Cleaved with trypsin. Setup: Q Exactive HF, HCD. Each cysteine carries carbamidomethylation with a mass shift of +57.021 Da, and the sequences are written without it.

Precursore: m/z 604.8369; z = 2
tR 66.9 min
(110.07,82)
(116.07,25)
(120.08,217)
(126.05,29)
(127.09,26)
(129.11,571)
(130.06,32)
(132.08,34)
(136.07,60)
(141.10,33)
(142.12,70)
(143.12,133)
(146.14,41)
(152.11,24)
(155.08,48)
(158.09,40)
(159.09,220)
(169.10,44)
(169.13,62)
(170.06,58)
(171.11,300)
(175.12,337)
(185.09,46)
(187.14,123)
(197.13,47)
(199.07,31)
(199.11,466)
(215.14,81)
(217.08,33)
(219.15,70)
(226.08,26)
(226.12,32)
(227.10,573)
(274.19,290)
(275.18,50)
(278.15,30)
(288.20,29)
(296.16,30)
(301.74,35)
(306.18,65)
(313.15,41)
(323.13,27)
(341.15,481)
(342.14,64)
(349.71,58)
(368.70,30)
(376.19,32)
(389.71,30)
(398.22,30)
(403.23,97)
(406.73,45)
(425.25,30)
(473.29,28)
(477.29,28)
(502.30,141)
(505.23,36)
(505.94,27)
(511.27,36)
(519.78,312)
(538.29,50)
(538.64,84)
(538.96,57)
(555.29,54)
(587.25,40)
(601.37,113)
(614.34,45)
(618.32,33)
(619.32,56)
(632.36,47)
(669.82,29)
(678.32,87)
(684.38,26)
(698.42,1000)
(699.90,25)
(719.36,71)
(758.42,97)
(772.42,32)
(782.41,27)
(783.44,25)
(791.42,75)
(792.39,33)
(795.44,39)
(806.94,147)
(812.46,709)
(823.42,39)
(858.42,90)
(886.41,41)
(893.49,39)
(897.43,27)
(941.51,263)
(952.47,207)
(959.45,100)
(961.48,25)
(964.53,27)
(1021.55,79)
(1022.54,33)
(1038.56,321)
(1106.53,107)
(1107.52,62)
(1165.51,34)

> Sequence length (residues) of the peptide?
11 amino acid residues.

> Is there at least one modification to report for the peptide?
None to report.

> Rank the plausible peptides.
VAPENPVVEVR
Conf.: 99%

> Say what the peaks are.
- y1 +R, 175.12
- y2 +V, 274.19
- y3 +E, 403.23
- y4 +V, 502.30
- y5 +V, 601.37
- y6 +P, 698.42
- y6(2+), 349.71
- y7 +N, 812.46
- y7(2+), 406.73
- y8 +E, 941.51
- y9 +P, 1038.56
- y9(2+), 519.78
- b2 +VA, 171.11
- y1-NH3, 158.09
- y7-NH3, 795.44
- y7-NH3(2+), 398.22
- y9-NH3(2+), 511.27
- a2, 143.12
- internal AP-CO, 141.10
- internal AP, 169.10
- internal PV-CO, 169.13
- internal PV, 197.13
- internal PE-CO, 199.11
- internal PE, 227.10
- internal PEN-H2O, 323.13
- internal PEN, 341.15

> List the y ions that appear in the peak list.
y1, y2, y3, y4, y5, y6, y7, y8 and y9.

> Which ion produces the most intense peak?
The peak at m/z 698.42 is assigned to y6, which represents the last 6 residues (PVVEVR), charge 1+.

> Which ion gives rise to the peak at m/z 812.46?
Ion: y7. m/z: 812.46. Corresponds to the last 7 residues (NPVVEVR), charge 1+.